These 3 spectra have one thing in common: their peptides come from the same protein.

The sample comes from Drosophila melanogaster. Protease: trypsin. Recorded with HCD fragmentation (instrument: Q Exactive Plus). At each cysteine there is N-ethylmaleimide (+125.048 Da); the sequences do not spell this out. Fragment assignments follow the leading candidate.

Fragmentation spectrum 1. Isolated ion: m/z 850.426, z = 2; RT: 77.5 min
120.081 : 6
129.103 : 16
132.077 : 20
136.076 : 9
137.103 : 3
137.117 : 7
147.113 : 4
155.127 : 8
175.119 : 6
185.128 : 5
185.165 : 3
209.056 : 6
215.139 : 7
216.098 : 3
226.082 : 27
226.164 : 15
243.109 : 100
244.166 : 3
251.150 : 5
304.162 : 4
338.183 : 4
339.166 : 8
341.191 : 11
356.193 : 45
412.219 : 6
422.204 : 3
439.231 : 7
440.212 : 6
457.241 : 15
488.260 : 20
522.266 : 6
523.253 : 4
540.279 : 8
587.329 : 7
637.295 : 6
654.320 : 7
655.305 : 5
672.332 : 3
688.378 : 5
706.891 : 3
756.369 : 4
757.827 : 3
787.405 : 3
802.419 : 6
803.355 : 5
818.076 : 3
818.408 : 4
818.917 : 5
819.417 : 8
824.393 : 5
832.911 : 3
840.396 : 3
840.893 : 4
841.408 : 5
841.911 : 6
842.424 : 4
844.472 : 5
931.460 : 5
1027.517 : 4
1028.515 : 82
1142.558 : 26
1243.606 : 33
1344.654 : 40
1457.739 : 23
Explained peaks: 120.081 (imm F), 137.117 (y1-H2O), 155.127 (y1), 215.139 (internal LT), 216.098 (internal TN), 226.082 (b2-NH3), 226.164 (y2), 243.109 (b2), 338.183 (b3-H2O), 339.166 (b3-NH3), 341.191 (y3), 356.193 (b3), 439.231 (b4-H2O), 440.212 (b4-NH3), 457.241 (b4), 488.260 (y4), 540.279 (b5-H2O), 587.329 (y5), 654.320 (b6-H2O), 655.305 (b6-NH3), 672.332 (b6), 688.378 (y6), 802.419 (y7), 841.911 (p-NH3++), 931.460 (y8), 1028.515 (y9), 1142.558 (y10), 1243.606 (y11), 1344.654 (y12), 1457.739 (y13)
Ranked matches:
- NQLTTNPENTVFDAK[Label:13C(6)15N(2)] [almost certain]

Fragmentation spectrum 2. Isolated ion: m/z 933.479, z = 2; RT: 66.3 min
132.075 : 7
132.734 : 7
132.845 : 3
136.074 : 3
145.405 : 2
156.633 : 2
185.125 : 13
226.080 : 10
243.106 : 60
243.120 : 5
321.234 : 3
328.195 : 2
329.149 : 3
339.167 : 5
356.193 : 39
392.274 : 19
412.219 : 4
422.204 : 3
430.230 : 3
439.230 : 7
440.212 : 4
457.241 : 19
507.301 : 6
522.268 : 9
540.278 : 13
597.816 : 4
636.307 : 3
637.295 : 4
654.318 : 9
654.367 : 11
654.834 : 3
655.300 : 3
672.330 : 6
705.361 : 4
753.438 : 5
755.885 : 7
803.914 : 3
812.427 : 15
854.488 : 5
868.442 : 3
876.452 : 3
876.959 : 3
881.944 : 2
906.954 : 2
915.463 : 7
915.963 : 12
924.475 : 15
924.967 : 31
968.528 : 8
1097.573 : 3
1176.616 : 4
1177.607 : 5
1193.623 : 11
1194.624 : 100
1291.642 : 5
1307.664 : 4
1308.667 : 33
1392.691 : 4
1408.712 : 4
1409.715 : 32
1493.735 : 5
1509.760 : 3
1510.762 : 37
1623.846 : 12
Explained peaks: 185.125 (y1), 226.080 (b2-NH3), 243.106 (b2), 321.234 (y2), 328.195 (a3), 339.167 (b3-NH3), 356.193 (b3), 392.274 (y3), 430.230 (internal LTTN), 439.230 (b4-H2O), 440.212 (b4-NH3), 457.241 (b4), 507.301 (y4), 540.278 (b5-H2O), 597.816 (y10++), 654.318 (b6-H2O), 654.367 (y5), 654.834 (y11++), 655.300 (b6-NH3), 672.330 (b6), 705.361 (y12++), 753.438 (y6), 755.885 (y13++), 803.914 (y14-NH3++), 812.427 (y14++), 854.488 (y7), 876.452 (y15++), 876.959 (y15++ 13C), 924.475 (p-H2O++), 924.967 (p-NH3++), 968.528 (y8), 1097.573 (y9), 1176.616 (y10-H2O), 1177.607 (y10-NH3), 1194.624 (y10), 1291.642 (y11-NH3), 1308.667 (y11), 1392.691 (y12-NH3), 1409.715 (y12), 1493.735 (y13-NH3), 1510.762 (y13), 1623.846 (y14)
Ranked matches:
- NQLTTNPENTVFDAK[Label:13C(6)15N(2)]R[Label:13C(6)15N(4)] [almost certain]

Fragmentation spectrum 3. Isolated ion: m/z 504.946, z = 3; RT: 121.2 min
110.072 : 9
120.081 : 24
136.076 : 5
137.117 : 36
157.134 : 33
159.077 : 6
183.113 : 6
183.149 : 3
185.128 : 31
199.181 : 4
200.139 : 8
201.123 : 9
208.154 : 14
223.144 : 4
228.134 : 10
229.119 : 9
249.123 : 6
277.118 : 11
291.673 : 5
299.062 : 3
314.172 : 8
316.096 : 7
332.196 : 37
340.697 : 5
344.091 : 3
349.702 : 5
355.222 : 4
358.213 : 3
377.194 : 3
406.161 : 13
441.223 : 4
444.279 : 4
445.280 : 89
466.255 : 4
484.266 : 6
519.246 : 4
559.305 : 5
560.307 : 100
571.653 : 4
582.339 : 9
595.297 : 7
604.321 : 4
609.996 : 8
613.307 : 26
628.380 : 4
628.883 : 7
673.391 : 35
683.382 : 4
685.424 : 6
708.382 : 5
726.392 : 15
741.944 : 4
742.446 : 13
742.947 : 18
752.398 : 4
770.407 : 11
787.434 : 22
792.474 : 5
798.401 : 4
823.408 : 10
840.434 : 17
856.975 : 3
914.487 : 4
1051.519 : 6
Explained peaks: 120.081 (imm F), 185.128 (y1), 200.139 (internal LN-CO), 201.123 (internal LD-CO), 208.154 (b2), 223.144 (y3++), 228.134 (internal LN), 229.119 (internal LD), 249.123 (internal FE-CO), 277.118 (internal FE), 332.196 (y2), 355.222 (b3), 406.161 (internal FEE), 445.280 (y3), 466.255 (b4-H2O), 484.266 (b4), 519.246 (internal FEEL), 560.307 (y4), 595.297 (b5-H2O), 613.307 (b5), 673.391 (y5), 708.382 (b6-H2O), 726.392 (b6), 770.407 (y6-NH3), 787.434 (y6), 823.408 (b7-NH3), 840.434 (b7), 1051.519 (b9-NH3)
Ranked matches:
- AK[Label:13C(6)15N(2)]FEELNLDLFR[Label:13C(6)15N(4)] [almost certain]

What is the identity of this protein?
Endoplasmic reticulum chaperone BiP (Hsc70-3, P29844).

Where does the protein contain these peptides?
NQLTTNPENTVFDAK (83-97), NQLTTNPENTVFDAKR (83-98), AKFEELNLDLFR (325-336).

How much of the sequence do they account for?
28 of 656 residues covered (4%).